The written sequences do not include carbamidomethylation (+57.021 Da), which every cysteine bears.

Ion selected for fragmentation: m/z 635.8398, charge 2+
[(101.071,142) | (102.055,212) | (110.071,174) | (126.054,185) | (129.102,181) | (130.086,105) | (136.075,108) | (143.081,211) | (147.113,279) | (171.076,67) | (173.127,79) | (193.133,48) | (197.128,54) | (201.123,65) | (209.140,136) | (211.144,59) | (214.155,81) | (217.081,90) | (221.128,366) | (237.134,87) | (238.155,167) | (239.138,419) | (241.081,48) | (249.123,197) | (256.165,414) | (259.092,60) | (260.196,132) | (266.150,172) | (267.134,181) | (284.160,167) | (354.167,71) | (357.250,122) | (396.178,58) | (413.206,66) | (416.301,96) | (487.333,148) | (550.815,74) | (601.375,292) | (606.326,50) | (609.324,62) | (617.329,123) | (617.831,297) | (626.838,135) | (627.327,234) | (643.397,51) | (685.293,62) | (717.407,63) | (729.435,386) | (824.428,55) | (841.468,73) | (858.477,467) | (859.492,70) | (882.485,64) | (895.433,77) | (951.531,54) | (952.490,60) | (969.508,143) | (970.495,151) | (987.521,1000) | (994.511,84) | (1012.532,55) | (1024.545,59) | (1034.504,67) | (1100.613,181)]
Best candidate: (+42.01)-QLEEQNARLK
Probability: 99%
Modified residues: acetylation on the N-terminus; Theoretical neutral mass: 1269.6677 Da; Share of listed intensity explained: 59%; From protein: Dynactin subunit 1 (DCTN1, Q14203); Species: Homo sapiens; Observed mass: 1269.665 Da
Fragment matches:
m/z 147.113: y1+
m/z 260.196: y2+
m/z 416.301: y3+
m/z 487.333: y4+
m/z 601.375: y5+
m/z 729.435: y6+
m/z 858.477: y7+
m/z 987.521: y8+
m/z 1100.613: y9+
m/z 171.076: b1+
m/z 284.160: b2+
m/z 413.206: b3+
m/z 129.102: y1-H2O+
m/z 130.086: y1-NH3+
m/z 969.508: y8-H2O+
m/z 970.495: y8-NH3+
m/z 266.150: b2-H2O+
m/z 267.134: b2-NH3+
m/z 396.178: b3-NH3+
m/z 143.081: a1+
m/z 256.165: a2+
m/z 626.838: prec-H2O++
m/z 627.327: prec-NH3++
m/z 241.081: internal EE-H2O
m/z 259.092: internal EE
m/z 101.071: imm(Q)
m/z 102.055: imm(E)

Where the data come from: Organism: Homo sapiens. The enzyme used for digestion was trypsin. Fragmented by HCD.